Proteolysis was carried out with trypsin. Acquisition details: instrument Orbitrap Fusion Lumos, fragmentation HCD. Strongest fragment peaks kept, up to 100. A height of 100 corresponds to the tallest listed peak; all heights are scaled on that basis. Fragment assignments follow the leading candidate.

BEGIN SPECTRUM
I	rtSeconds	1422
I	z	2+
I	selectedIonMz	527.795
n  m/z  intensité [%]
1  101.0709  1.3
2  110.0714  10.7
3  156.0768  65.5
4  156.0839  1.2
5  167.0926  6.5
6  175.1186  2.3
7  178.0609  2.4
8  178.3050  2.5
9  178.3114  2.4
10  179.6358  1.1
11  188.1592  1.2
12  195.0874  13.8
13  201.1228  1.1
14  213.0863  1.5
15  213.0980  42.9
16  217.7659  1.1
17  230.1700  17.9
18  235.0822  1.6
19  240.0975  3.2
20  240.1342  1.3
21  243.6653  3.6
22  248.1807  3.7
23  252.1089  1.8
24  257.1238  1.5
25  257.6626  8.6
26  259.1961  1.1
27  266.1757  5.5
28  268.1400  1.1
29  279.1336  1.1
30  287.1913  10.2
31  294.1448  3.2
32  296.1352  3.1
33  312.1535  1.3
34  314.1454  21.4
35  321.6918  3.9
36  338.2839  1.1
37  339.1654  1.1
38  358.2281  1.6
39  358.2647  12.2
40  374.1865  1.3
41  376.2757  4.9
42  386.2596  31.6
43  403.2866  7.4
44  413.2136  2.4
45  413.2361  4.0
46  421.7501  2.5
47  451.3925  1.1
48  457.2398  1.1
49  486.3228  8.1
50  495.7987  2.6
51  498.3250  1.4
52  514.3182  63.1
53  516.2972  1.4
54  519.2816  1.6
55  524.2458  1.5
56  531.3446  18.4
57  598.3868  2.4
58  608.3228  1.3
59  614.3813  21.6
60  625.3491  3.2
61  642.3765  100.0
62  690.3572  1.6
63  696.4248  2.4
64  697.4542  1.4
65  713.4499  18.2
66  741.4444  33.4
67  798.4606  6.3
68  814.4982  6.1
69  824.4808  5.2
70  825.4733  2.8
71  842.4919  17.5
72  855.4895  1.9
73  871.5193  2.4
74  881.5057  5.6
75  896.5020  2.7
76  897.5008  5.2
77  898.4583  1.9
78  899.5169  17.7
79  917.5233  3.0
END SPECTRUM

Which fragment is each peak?
immonium Q at 101.0709, immonium H at 110.0714, y1 at 156.0768, y2-H2O at 195.0874, VT internal at 201.1228, y2 at 213.0980, cleaved tag at 230.1700, QQ internal at 257.1238, a1 at 259.1961, b1 at 287.1913, y3-H2O at 296.1352, y3 at 314.1454, a2 at 358.2647, b2 at 386.2596, y4 at 413.2136, QQVT internal at 457.2398, a3 at 486.3228, b3 at 514.3182, parent-NH3^2 at 519.2816, y5-NH3 at 524.2458, a4 at 614.3813, b4-NH3 at 625.3491, b4 at 642.3765, a5 at 713.4499, b5 at 741.4444, a6 at 814.4982, b6-H2O at 824.4808, b6-NH3 at 825.4733, b6 at 842.4919, a7 at 871.5193, b7-H2O at 881.5057, b7 at 899.5169

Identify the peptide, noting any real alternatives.
1) [TMT6plex]-GVQQVTGH (prob. 99%)

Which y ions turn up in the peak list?
y1, y2, y3 and y4.

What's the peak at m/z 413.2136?
The peak at m/z 413.2136 belongs to y4, i.e. the last 4 residues (VTGH), charge 1+.